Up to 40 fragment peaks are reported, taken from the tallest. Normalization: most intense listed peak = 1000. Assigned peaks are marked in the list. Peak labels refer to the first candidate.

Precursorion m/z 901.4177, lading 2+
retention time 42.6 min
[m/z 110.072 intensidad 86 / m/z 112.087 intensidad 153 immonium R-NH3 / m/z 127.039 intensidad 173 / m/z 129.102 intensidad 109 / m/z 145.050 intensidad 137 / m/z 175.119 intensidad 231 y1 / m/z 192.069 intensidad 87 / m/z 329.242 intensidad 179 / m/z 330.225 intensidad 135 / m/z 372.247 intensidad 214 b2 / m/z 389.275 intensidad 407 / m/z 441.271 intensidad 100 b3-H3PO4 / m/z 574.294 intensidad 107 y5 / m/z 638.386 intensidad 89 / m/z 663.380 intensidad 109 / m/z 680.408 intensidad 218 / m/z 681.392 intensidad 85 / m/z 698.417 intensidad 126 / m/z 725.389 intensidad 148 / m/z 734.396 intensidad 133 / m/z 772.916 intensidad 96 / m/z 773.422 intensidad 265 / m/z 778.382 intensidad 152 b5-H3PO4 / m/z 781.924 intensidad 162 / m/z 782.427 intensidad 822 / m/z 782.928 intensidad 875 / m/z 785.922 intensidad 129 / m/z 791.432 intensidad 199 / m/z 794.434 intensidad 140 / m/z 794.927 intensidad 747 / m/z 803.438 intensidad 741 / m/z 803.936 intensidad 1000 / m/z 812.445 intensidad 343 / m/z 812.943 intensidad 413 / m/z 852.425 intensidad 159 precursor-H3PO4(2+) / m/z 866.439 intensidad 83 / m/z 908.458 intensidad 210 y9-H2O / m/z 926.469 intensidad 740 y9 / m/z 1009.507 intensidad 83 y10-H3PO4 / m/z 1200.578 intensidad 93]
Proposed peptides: {"[iTRAQ4plex]-ARS[Phospho]RT[Phospho]PPSAPSQSR": "85%"}
Modifications: an iTRAQ 4-plex tag on the N-terminus, phosphorylation on S3 and phosphorylation on T5 | Chemical formula: C64[13C]3H118N25[15N]O28P2 | Monoisotopic mass: 1800.8155 Da | Precursor mass error: +3.0 ppm | Intensity explained: 21% | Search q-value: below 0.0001 | From protein: Serine/arginine repetitive matrix protein 2 (Srrm2, Q8BTI8) | Protein's organism: Mus musculus

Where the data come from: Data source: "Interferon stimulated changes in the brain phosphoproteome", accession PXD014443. The sample is from Mus musculus. Experimental condition: material: primary astrocytes; extract: singly phosphorylated peptides; fraction: 2. Protease used: trypsin. Instrument = Q Exactive.